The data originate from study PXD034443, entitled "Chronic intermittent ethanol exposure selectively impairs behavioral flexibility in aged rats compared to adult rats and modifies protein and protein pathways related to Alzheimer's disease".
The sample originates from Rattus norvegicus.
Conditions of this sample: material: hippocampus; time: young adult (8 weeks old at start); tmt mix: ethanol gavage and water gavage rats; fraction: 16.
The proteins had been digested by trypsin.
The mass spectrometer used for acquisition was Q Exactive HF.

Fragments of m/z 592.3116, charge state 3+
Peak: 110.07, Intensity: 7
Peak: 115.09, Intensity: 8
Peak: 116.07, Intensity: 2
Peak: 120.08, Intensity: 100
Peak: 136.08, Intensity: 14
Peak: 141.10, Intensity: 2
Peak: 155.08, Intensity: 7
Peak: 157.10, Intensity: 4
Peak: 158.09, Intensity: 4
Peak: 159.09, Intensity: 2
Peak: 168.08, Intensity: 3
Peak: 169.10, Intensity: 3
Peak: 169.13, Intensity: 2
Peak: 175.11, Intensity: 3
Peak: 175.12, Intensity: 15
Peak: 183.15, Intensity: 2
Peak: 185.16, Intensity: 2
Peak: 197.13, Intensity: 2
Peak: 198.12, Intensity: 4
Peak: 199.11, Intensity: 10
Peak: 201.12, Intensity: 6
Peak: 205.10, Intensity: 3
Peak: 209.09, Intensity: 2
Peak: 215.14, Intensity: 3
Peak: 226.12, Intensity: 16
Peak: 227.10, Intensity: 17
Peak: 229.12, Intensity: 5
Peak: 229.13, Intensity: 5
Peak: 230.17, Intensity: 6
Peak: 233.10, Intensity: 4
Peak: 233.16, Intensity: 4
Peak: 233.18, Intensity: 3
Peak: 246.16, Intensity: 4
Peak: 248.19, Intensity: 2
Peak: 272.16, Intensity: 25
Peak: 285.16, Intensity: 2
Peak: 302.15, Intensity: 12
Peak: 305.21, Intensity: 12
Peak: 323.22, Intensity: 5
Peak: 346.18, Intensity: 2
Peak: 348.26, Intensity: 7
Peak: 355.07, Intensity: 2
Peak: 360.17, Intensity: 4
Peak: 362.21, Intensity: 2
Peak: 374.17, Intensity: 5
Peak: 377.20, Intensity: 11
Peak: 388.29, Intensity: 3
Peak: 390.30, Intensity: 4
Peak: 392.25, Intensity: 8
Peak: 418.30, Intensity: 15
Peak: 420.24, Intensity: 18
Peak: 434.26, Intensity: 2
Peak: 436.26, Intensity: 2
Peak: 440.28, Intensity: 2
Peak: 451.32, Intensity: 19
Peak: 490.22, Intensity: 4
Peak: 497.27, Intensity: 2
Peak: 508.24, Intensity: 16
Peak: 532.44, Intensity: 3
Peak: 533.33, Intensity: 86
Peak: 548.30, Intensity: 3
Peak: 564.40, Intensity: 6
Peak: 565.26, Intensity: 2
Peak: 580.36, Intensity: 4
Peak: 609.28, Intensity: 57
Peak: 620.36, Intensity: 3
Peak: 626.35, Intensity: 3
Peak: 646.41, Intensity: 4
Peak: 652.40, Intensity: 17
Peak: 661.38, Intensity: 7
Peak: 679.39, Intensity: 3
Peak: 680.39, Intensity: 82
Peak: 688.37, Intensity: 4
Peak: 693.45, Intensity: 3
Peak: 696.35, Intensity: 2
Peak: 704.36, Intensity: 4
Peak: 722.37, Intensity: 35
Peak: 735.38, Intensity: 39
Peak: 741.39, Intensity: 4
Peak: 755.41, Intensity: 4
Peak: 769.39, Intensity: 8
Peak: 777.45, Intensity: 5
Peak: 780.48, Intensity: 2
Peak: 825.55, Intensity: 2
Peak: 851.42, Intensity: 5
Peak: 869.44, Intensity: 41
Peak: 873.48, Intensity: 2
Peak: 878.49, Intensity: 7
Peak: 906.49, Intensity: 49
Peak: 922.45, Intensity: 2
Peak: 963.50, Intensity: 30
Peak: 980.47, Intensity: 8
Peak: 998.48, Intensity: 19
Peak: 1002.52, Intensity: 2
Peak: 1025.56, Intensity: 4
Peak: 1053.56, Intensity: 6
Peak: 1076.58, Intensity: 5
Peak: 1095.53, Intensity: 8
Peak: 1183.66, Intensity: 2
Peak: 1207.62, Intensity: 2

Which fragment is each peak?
{"imm(F)": 120.08, "y1-NH3+": 158.09, "y1+": 175.12, "internal-LT-H2O": 197.13, "internal-PE-CO": 199.11, "internal-TM-CO": 205.10, "internal-PE-H2O": 209.09, "internal-LT": 215.14, "internal-PE": 227.10, "y2-NH3+": 229.13, "internal-TM": 233.10, "y2+": 246.16, "intact tag": 305.21, "internal-LTM": 346.18, "y3-NH3+": 360.17, "internal-FLT": 362.21, "internal-FPE": 374.17, "y3+": 377.20, "a1+": 390.30, "b1+": 418.30, "y4-H2O+": 490.22, "y4+": 508.24, "b2+": 533.33, "y5+": 609.28, "a3+": 652.40, "b3+": 680.39, "y6-H2O+": 704.36, "y6+": 722.37, "b4+": 777.45, "y7-H2O+": 851.42, "y7+": 869.44, "a5+": 878.49, "b5+": 906.49, "y8-H2O+": 980.47, "y8+": 998.48, "a6+": 1025.56, "b6+": 1053.56, "y9+": 1095.53}

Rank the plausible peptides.
* (+304.21)-IDFPEFLTMMAR | 0.99

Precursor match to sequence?
The calculated m/z is 592.3112, so the error is +0.6 ppm.

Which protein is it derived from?
Calmodulin-1 (Calm1, P0DP29), residues 64 to 75; the same sequence is also encoded elsewhere (other genes: 3).